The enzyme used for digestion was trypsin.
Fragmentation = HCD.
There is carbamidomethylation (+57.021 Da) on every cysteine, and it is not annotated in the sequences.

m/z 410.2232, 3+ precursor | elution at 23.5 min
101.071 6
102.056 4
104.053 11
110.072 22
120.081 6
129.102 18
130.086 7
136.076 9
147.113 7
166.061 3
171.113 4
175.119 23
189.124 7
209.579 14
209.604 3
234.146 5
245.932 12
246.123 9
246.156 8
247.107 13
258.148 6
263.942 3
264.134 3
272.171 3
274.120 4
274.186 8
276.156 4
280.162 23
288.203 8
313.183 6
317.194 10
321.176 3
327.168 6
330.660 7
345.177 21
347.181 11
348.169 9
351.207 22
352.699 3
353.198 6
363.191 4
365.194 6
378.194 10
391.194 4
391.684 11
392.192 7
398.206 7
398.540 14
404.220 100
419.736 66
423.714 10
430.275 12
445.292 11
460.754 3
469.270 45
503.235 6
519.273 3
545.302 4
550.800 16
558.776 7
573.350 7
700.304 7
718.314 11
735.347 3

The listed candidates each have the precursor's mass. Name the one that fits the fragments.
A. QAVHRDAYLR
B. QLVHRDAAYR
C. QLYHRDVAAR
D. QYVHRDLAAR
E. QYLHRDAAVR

Which one? D, QYVHRDLAAR.

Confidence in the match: 0.99
Fragment ions: a1+ (101.07), immonium H (110.07), immonium Y (136.08), y1+ (175.12), y2+ (246.16), a2+ (264.13), b2-H2O+ (274.12), y7+++ (280.16), y8+++ (313.18), y3+ (317.19), y6++ (351.21), b3+ (391.19), b6-NH3++ (391.68), precursor-H2O+++ (404.22), y7++ (419.74), y4+ (430.28), y8-NH3++ (460.75), y8++ (469.27), y5+ (545.30), y9++ (550.80)